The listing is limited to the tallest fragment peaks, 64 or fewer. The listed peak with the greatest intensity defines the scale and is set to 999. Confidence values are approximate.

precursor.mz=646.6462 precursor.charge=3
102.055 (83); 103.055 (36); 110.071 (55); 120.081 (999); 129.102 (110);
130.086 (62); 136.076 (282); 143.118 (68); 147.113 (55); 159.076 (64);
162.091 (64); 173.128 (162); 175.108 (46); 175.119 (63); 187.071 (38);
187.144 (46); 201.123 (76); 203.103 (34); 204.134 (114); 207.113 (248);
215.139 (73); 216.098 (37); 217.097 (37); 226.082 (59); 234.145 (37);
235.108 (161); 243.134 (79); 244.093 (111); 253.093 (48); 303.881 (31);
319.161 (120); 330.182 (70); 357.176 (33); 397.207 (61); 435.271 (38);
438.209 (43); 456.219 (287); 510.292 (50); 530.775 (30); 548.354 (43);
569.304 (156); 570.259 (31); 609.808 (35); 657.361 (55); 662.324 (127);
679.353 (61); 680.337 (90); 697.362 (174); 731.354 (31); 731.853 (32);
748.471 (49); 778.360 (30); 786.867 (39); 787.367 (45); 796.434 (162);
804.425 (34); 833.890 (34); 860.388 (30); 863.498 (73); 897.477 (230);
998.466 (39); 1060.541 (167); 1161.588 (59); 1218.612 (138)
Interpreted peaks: 147.113 [y1], 204.134 [y2], 319.161 [y3], 456.219 [y4], 569.304 [y5], 697.362 [y6], 796.434 [y7], 897.477 [y8], 1060.541 [y9], 530.775 [y9++], 1161.588 [y10], 1218.612 [y11], 609.808 [y11++], 731.354 [y13++], 235.108 [b2], 129.102 [y1-H2O], 130.086 [y1-NH3], 438.209 [y4-H2O], 679.353 [y6-H2O], 680.337 [y6-NH3], 786.867 [y14-H2O++], 787.367 [y14-NH3++], 217.097 [b2-H2O], 330.182 [b3-H2O], 207.113 [a2], 159.076 [int. GT], 173.128 [int. SI-CO], 187.071 [int. EG], 201.123 [int. SI], 215.139 [int. IE-CO], 216.098 [int. EN-CO], 226.082 [int. EN-H2O], 243.134 [int. IE], 244.093 [int. EN], 253.093 [int. HD], 357.176 [int. IEN], 102.055 [immonium E], 110.071 [immonium H], 120.081 [immonium F], 136.076 [immonium Y], 731.853 [y13++ 13C]
Top candidate: FSIENEGTYTVQIHDGK (firm, 99%)
Molecular formula: C85H128N22O30
Monoisotopic mass: 1936.9167 Da
Precursor error: +0.1 ppm
Backbone bonds with an ion: 13 of 16
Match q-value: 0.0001
Protein: Myomesin-2 (MYOM2, P54296)
Position in protein: 1080-1096
Taxon: Homo sapiens
Precursor neutral mass: 1936.917 Da
Order not fixed by the main ion series: F1-S2, I3-E4, N5-E6

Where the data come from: The sample was sourced from Homo sapiens. Sample conditions: material: right atrium biopsy; clinical group: mitral valve regurgitation; fraction: 8. The peptides result from digestion with trypsin. Precursors were fragmented using HCD; instrument: Q Exactive.